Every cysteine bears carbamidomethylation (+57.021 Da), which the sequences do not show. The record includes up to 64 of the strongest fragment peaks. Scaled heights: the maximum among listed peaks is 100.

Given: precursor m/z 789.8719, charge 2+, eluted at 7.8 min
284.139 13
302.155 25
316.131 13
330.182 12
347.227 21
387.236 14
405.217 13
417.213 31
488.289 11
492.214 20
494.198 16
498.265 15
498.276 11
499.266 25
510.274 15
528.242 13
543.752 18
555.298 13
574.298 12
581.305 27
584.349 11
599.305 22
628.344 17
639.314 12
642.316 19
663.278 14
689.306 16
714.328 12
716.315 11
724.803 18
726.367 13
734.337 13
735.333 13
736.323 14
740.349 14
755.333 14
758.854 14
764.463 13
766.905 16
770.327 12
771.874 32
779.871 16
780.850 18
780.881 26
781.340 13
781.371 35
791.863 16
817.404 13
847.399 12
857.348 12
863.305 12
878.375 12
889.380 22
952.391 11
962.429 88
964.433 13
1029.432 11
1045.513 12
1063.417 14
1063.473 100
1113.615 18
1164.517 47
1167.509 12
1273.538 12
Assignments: y5 (663.28), y7 (847.40), y8 (962.43), y9 (1063.47), y10 (1164.52), y11²⁺ (639.31), y13²⁺ (740.35), b10 (1045.51), y6-H2O (716.32), b5-H2O (498.27), b6-H2O (599.31), b7-H2O (714.33), parent-H2O²⁺ (780.88), parent-NH3²⁺ (781.37)
ID: VSDLTTN(deam)LAEEEEK
Estimated confidence: 0.99
Formula: C65H107N15O30
Matched intensity: 35%
Backbone bonds with an ion: 8 of 13

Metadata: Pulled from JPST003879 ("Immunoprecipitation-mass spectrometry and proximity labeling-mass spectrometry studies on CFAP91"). Sample species: Mus musculus. Recorded for this sample: method: nanoLC-MS/MS, timsTOF Pro. Peptides were produced with trypsin as the protease.